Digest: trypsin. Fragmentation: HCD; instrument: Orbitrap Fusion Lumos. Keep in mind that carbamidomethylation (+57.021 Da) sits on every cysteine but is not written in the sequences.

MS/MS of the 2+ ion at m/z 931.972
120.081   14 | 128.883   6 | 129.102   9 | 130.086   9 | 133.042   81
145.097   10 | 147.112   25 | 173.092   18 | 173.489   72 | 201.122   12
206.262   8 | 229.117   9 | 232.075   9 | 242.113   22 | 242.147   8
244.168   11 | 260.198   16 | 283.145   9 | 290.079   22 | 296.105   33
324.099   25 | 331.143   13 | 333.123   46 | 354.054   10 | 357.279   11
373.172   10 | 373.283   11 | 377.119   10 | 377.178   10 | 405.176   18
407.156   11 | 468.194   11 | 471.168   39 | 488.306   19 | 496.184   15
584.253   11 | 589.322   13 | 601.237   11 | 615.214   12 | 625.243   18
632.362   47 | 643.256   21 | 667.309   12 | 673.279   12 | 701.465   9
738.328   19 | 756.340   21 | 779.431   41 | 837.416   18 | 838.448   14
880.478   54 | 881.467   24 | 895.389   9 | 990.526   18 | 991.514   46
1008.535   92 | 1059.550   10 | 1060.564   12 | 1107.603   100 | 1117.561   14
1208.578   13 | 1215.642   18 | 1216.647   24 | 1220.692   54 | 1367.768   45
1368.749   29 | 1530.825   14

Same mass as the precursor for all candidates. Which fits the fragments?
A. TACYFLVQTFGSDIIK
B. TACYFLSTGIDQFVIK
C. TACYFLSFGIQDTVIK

It's A: TACYFLVQTFGSDIIK.

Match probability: 99%
Marked peaks: y(1) at 147.112; y(2) at 260.198; y(3) at 373.283; y(4) at 488.306; y(6) at 632.362; y(7) at 779.431; y(8) at 880.478; y(9) at 1008.535; y(10) at 1107.603; y(11) at 1220.692; y(12) at 1367.768; y(13) at 1530.825; b(2) at 173.092; b(3) at 333.123; b(4) at 496.184; b(5) at 643.256; b(6) at 756.340; y(1)-H2O at 129.102; y(1)-NH3 at 130.086; y(9)-H2O at 990.526; y(9)-NH3 at 991.514; y(14)-NH3^2 at 837.416; b(5)-H2O at 625.243; b(6)-H2O at 738.328; a(2) at 145.097; a(4) at 468.194; DI-CO internal at 201.122; DI internal at 229.117; AC internal at 232.075; CY-CO internal at 296.105; CY internal at 324.099; GSDI internal at 373.172; FGSD internal at 407.156; CYF internal at 471.168; CYFL internal at 584.253; Imm-F at 120.081; Imm-C(cam) at 133.042